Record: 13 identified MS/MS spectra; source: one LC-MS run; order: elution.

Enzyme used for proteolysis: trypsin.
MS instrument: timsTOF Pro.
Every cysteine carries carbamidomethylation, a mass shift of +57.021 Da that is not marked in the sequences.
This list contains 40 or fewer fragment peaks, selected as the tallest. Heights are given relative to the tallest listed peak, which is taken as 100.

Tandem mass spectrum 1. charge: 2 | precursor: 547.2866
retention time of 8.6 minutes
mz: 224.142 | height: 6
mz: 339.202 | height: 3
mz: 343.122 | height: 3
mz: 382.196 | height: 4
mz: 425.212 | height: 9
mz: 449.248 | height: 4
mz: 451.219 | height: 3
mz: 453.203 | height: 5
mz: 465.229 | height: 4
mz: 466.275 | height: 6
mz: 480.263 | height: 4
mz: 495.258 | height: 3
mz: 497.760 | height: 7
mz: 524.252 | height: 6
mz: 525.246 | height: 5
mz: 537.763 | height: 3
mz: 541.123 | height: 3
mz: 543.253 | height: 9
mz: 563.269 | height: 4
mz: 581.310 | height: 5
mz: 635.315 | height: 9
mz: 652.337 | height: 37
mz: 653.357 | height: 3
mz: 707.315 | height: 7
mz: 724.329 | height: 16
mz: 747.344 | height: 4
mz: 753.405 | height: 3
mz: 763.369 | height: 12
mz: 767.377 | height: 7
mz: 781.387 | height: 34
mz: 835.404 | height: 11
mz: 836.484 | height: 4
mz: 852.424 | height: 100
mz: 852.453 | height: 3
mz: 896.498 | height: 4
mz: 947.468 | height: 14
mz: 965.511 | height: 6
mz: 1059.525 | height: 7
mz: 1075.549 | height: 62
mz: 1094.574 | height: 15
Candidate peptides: {"QIAEADRYK": 0.99}
Calculated mass: 1092.5564 Da
Precursor error: +2.1 ppm
Matched intensity: 58%
Precursor neutral mass: 1092.559 Da
Labelled peaks:
  224.142 b2-H2O
  382.196 y6-H2O²⁺
  449.248 y3-NH3
  465.229 b8-H2O²⁺
  466.275 y3
  495.258 b5-H2O
  581.310 y4
  635.315 y5-NH3
  652.337 y5
  763.369 y6-H2O
  767.377 b7-NH3
  781.387 y6
  835.404 y7-NH3
  852.424 y7
  947.468 b8
  965.511 y8

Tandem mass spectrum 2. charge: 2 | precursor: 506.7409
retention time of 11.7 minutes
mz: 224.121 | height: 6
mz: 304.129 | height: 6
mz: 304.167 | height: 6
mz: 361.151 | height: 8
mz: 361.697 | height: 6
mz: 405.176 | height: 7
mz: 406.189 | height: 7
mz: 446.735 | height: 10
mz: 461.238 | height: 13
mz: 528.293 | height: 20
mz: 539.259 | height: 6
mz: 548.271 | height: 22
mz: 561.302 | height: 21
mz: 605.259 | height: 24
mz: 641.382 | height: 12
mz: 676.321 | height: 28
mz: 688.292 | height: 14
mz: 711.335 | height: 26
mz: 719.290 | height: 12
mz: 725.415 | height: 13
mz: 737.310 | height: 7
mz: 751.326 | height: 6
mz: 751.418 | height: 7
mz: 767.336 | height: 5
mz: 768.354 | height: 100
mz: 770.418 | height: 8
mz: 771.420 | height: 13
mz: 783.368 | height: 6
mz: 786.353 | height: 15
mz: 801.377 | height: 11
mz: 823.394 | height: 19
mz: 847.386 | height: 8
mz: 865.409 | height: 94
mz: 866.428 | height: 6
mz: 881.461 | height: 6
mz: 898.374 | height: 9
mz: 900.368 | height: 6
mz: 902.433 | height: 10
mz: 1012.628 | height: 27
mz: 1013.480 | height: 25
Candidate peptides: {"FPGYSAENK": 0.99}
Calculated mass: 1011.4662 Da
Precursor error: +1.1 ppm
Matched intensity: 45%
Precursor neutral mass: 1011.467 Da
Labelled peaks:
  405.176 int PGYS
  461.238 y4
  548.271 y5
  605.259 int PGYSAE
  711.335 y6
  751.326 y7-NH3
  768.354 y7
  865.409 y8

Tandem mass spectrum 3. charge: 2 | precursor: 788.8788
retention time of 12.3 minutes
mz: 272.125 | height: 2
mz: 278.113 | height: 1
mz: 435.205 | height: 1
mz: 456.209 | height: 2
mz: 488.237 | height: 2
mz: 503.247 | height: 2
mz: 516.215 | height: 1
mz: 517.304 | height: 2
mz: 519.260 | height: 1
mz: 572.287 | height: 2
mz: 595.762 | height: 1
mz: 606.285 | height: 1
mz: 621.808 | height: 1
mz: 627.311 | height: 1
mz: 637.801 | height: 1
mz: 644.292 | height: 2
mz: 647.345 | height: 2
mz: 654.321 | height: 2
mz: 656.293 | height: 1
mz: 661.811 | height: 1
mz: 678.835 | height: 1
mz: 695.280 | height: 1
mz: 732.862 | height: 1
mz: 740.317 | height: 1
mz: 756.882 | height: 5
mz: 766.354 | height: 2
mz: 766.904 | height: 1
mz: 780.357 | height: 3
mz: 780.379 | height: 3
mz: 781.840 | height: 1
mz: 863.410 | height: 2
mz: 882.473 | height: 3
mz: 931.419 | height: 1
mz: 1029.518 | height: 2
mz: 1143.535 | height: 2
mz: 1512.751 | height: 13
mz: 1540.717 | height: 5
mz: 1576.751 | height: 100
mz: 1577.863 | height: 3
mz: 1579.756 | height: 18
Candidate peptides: {"GYNVNM(ox)HVEQIEK": 0.90}
Calculated mass: 1575.7351 Da
Precursor error: +5.0 ppm
Matched intensity: 62%
Precursor neutral mass: 1575.743 Da
Labelled peaks:
  517.304 y4
  572.287 y9²⁺
  621.808 y10²⁺
  678.835 y11²⁺
  695.280 b6
  756.882 precursor-CH4SO²⁺
  780.357 precursor-NH3²⁺
  882.473 y7
  931.419 b8
  1029.518 y8
  1143.535 y9
  1576.751 precursor

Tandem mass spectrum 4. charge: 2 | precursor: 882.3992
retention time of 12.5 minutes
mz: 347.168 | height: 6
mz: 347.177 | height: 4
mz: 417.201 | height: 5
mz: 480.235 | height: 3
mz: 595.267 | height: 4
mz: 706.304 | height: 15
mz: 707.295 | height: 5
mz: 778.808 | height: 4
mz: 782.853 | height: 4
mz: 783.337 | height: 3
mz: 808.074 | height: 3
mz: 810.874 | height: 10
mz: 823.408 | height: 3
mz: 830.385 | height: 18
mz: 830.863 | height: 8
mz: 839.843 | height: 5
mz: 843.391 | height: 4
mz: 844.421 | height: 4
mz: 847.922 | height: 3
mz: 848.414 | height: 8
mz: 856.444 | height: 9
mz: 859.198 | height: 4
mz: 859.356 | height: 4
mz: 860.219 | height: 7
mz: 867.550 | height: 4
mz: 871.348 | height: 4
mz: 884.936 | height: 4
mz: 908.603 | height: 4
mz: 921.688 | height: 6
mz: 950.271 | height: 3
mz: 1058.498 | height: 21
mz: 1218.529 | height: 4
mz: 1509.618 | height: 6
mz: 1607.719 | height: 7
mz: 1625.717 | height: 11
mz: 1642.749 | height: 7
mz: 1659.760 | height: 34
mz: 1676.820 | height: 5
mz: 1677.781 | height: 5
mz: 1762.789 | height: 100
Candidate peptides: {"AQFAQCPPSNEQMQK": 0.90}
Calculated mass: 1762.7767 Da
Precursor error: +4.1 ppm
Matched intensity: 13%
Precursor neutral mass: 1762.784 Da
Labelled peaks:
  347.168 b3
  706.304 b6
  782.853 y13²⁺
  1058.498 y9
  1218.529 y10

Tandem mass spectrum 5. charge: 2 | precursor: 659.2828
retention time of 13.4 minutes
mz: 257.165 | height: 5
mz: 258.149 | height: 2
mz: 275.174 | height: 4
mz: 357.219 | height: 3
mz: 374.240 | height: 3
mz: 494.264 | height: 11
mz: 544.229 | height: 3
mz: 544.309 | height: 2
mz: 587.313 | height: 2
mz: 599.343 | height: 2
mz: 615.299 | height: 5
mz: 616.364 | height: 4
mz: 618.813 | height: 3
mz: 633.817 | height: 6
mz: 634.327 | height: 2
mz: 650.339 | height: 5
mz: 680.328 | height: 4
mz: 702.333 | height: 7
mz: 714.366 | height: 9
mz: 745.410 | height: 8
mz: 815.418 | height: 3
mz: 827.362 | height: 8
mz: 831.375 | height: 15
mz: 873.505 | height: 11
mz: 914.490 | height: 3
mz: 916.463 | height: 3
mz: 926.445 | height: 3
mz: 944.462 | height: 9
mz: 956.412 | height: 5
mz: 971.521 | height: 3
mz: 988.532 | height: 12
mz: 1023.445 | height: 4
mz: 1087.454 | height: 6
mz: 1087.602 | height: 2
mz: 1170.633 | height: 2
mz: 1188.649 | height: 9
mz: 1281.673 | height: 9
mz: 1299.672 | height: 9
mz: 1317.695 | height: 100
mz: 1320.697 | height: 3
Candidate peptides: {"VMMEM(ox)GEPYSK": 0.90}
Calculated mass: 1316.5451 Da
Precursor error: +4.5 ppm
Matched intensity: 14%
Precursor neutral mass: 1316.551 Da
Labelled peaks:
  494.264 y4
  544.229 y9²⁺
  680.328 y6
  827.362 y7
  956.412 y8
  1023.445 y9-CH4SO
  1087.454 y9

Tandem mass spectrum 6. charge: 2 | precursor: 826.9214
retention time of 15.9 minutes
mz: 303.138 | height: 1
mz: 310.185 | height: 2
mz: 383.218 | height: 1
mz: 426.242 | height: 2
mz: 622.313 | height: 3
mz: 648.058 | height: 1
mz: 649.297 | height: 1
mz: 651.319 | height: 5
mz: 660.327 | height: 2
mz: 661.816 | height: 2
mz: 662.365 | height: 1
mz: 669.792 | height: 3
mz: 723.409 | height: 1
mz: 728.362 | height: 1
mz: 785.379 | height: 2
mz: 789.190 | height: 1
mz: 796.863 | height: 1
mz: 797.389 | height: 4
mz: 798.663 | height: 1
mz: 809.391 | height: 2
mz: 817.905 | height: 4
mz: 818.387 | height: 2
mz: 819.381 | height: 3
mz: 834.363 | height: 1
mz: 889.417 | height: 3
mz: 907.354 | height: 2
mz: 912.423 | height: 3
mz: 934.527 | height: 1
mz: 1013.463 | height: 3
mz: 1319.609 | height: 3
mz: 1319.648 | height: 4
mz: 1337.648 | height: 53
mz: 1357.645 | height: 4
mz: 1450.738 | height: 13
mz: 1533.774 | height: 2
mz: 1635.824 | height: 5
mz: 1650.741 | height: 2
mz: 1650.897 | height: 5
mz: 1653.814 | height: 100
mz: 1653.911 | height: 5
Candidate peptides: {"TTIPNLTDHEEVQR": 0.90}
Calculated mass: 1651.8166 Da
Precursor error: +7.1 ppm
Matched intensity: 35%
Precursor neutral mass: 1651.828 Da
Labelled peaks:
  660.327 y5
  723.409 b7-H2O
  797.389 y6
  817.905 precursor-H2O²⁺
  818.387 precursor-NH3²⁺
  912.423 y7
  1013.463 y8
  1319.648 y11-H2O
  1337.648 y11
  1450.738 y12
  1533.774 y13-H2O

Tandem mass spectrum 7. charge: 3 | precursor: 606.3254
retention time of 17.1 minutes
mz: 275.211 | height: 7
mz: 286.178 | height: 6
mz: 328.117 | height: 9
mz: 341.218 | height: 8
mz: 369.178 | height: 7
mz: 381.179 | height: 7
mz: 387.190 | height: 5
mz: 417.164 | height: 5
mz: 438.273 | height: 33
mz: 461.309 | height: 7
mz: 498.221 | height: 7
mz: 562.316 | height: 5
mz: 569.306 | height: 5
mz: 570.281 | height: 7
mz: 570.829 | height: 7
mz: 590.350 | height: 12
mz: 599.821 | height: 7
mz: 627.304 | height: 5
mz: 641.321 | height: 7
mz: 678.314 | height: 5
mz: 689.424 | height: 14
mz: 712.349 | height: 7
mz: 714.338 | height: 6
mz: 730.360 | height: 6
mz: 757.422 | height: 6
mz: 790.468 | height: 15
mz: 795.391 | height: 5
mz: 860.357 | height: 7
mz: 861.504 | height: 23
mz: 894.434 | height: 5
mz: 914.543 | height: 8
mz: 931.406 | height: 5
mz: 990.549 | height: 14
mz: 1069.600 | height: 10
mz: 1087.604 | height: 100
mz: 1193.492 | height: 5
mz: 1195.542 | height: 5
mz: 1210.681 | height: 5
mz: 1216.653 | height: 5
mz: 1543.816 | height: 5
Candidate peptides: {"TIAVDTEPEATVESVKK": 0.99}
Calculated mass: 1815.9466 Da
Precursor error: +4.3 ppm
Matched intensity: 58%
Precursor neutral mass: 1815.954 Da
Labelled peaks:
  275.211 y2
  286.178 b3
  387.190 int AVDT
  461.309 y4
  590.350 y5
  599.821 y11-H2O²⁺
  627.304 int PEATVE
  689.424 y6
  712.349 b7-H2O
  730.360 b7
  790.468 y7
  861.504 y8
  990.549 y9
  1069.600 y10-H2O
  1087.604 y10
  1216.653 y11

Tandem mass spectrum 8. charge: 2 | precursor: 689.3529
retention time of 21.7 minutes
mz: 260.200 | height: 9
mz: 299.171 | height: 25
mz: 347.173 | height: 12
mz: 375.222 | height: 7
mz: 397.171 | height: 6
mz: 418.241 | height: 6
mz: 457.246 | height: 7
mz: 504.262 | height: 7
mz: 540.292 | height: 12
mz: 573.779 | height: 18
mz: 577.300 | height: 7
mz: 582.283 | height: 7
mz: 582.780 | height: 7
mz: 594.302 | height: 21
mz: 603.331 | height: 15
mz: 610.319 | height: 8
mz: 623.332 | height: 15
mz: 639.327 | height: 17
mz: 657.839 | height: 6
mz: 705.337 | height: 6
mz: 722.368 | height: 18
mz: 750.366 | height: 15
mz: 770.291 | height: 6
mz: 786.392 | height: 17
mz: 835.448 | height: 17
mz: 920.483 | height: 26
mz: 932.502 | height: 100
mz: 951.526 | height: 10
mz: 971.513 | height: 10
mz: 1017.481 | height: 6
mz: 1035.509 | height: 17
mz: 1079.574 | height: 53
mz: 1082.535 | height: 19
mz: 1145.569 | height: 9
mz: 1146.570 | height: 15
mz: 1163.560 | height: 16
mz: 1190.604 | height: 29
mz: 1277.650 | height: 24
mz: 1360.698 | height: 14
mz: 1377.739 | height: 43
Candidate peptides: {"TLQDGLM(ox)VEDLK": 0.99}
Calculated mass: 1376.6857 Da
Precursor error: +4.0 ppm
Matched intensity: 25%
Precursor neutral mass: 1376.691 Da
Labelled peaks:
  260.200 y2
  375.222 y3
  504.262 y4
  573.779 y10-NH3²⁺
  582.283 y10²⁺
  582.780 y10²⁺ isotope
  603.331 y5
  610.319 b6-H2O
  750.366 y6
  920.483 y8
  1017.481 y9-H2O
  1035.509 y9
  1145.569 y10-H2O
  1163.560 y10

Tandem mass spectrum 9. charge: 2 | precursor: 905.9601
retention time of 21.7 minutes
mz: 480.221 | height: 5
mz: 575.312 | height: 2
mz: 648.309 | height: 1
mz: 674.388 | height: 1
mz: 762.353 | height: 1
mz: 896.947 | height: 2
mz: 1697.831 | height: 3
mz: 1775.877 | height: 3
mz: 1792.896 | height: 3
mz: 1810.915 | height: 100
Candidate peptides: {"LHGGDPANFLDVGGGASVK": 0.90}
Calculated mass: 1809.9010 Da
Precursor error: +2.6 ppm
Matched intensity: 95%
Precursor neutral mass: 1809.906 Da
Labelled peaks:
  480.221 b5
  575.312 y7
  648.309 b7
  674.388 y8
  762.353 b8
  896.947 precursor-H2O²⁺
  1697.831 y18
  1810.915 precursor

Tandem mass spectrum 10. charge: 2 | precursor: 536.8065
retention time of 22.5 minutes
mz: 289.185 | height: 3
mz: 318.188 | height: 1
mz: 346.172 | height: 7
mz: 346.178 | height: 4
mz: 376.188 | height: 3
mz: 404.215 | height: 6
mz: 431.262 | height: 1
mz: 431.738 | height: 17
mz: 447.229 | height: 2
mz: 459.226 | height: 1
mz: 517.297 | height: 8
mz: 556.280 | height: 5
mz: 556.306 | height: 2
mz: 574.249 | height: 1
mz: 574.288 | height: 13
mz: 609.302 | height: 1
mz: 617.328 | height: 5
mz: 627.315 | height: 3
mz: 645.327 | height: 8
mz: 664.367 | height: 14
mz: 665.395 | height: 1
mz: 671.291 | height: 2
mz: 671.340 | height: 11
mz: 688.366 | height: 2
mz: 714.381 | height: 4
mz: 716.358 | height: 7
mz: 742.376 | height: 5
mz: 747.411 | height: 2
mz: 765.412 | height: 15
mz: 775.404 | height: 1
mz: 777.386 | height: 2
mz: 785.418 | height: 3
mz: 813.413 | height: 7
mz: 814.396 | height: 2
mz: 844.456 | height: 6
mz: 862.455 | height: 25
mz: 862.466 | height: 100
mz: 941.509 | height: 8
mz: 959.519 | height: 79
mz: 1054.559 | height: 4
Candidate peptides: {"LPPTFLDAAK": 0.99}
Calculated mass: 1071.5964 Da
Precursor error: +1.9 ppm
Matched intensity: 76%
Precursor neutral mass: 1071.598 Da
Labelled peaks:
  289.185 y3
  346.178 int PTF
  376.188 int FLD
  404.215 y4
  431.738 y8²⁺
  517.297 y5
  556.306 b5
  574.288 int PTFLD
  645.327 int PTFLDA
  664.367 y6
  671.340 int PPTFLD
  747.411 y7-H2O
  765.412 y7
  844.456 y8-H2O
  862.466 y8
  941.509 y9-H2O
  959.519 y9

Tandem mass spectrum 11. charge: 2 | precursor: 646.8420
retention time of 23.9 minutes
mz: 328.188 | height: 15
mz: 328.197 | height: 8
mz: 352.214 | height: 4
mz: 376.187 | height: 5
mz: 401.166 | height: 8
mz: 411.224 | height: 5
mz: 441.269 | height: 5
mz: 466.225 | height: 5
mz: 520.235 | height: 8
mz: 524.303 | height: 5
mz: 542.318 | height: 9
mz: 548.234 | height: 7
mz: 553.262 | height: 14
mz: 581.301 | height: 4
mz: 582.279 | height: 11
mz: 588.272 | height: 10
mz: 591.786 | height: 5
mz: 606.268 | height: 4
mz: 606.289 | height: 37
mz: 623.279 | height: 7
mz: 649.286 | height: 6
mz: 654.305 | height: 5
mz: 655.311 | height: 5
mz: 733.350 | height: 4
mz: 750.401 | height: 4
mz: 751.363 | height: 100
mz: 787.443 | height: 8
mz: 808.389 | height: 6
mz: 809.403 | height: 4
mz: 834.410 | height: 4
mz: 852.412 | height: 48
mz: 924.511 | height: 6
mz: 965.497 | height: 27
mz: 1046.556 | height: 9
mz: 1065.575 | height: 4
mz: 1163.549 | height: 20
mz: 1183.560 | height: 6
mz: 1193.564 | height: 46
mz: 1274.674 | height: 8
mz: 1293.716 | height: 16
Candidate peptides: {"LDVLTPTSDFGK": 0.99}
Calculated mass: 1291.6660 Da
Precursor error: +2.7 ppm
Matched intensity: 54%
Precursor neutral mass: 1291.669 Da
Labelled peaks:
  328.188 b3
  376.187 y7²⁺
  401.166 int PTSD
  441.269 b4
  466.225 y4
  524.303 b5-H2O
  542.318 b5
  548.234 int PTSDF
  553.262 y5
  581.301 y11-H2O²⁺
  654.305 y6
  733.350 y7-H2O
  751.363 y7
  834.410 y8-H2O
  852.412 y8
  965.497 y9
  1046.556 y10-H2O

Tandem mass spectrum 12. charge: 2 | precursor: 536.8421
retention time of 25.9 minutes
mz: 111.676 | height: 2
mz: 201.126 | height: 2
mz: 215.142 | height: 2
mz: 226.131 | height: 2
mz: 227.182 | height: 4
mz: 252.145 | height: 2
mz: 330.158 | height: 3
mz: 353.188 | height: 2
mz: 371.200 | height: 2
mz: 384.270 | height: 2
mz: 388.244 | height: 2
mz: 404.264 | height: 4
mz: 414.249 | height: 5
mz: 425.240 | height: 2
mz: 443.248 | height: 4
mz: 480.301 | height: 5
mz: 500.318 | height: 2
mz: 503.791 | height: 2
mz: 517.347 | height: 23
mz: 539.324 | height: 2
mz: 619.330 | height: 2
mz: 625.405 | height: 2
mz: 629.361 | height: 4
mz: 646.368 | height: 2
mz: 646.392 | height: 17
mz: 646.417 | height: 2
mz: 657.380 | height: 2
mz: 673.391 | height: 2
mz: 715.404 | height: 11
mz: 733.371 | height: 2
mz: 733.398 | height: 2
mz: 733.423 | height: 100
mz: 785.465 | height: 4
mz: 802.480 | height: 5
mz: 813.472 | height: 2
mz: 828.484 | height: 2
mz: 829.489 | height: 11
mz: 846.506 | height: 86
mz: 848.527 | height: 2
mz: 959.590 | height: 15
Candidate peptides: {"LLLSEITKR": 0.99}
Calculated mass: 1071.6652 Da
Precursor error: +4.1 ppm
Matched intensity: 81%
Precursor neutral mass: 1071.670 Da
Labelled peaks:
  201.126 int LS
  215.142 int IT
  404.264 y3
  480.301 y8²⁺
  500.318 y4-NH3
  517.347 y4
  629.361 y5-NH3
  646.392 y5
  715.404 y6-H2O
  733.423 y6
  829.489 y7-NH3
  846.506 y7
  959.590 y8

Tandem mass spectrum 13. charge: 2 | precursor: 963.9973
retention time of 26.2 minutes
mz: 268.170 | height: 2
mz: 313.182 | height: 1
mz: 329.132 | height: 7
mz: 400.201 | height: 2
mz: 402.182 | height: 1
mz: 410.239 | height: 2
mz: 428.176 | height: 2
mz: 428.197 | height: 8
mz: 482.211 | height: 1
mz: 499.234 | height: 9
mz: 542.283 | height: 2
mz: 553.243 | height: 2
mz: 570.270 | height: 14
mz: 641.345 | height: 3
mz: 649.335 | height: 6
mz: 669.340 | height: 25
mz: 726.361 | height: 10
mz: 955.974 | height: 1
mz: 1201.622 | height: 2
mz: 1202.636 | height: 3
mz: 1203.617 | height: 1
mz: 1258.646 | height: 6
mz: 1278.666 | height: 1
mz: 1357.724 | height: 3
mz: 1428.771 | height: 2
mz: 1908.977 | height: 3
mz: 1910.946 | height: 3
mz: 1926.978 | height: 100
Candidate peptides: {"CPAVAAVGPVENLPDYVR": 0.90}
Calculated mass: 1925.9669 Da
Precursor error: +6.8 ppm
Matched intensity: 89%
Precursor neutral mass: 1925.980 Da
Labelled peaks:
  329.132 b3
  400.201 a4
  410.239 int PAVAA
  428.197 b4
  499.234 b5
  570.270 b6
  641.345 a7
  649.335 y5
  669.340 b7
  726.361 b8
  1201.622 y10
  1258.646 y11
  1278.666 b13
  1357.724 y12
  1926.978 precursor